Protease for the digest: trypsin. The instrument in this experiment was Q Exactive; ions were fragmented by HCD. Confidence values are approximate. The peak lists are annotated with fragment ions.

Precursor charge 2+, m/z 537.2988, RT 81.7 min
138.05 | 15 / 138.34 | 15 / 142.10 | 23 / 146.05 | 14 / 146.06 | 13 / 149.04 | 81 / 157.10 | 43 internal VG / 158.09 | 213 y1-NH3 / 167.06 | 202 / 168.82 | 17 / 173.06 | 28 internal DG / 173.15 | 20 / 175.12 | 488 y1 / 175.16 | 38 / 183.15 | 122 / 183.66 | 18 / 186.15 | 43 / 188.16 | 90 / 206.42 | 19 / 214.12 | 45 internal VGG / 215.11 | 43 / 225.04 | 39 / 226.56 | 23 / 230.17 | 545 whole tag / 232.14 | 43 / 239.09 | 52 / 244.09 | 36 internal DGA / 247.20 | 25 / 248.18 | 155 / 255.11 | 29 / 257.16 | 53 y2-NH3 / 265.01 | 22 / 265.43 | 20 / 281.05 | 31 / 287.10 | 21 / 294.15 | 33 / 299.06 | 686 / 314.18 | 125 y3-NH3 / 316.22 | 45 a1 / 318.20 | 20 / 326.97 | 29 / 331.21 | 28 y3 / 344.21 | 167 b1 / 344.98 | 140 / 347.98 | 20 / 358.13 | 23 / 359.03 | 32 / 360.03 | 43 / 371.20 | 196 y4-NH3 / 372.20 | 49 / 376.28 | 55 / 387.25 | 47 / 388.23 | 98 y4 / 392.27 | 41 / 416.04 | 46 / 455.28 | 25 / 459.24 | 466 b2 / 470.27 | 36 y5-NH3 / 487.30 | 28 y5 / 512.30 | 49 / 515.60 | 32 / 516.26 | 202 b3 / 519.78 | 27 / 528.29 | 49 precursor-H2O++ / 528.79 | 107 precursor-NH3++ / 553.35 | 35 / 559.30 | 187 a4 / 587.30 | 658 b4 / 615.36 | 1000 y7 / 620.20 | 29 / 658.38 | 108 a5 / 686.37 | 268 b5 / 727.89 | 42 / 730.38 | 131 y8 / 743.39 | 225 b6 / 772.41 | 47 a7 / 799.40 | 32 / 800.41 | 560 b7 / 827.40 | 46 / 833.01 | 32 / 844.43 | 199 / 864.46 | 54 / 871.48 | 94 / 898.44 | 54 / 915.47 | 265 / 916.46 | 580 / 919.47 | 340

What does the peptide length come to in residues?
9 residues long.

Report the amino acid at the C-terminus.
That is arginine (R).

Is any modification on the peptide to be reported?
Yes. To be listed: a TMT 6/10/11-plex tag on the N-terminus.

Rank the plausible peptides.
* [TMT6plex]-NDGAVGGVR (prob. 99%)

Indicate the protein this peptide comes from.
CAP-Gly domain-containing linker protein 2 (CLIP2, Q9UDT6), residues 120 to 128.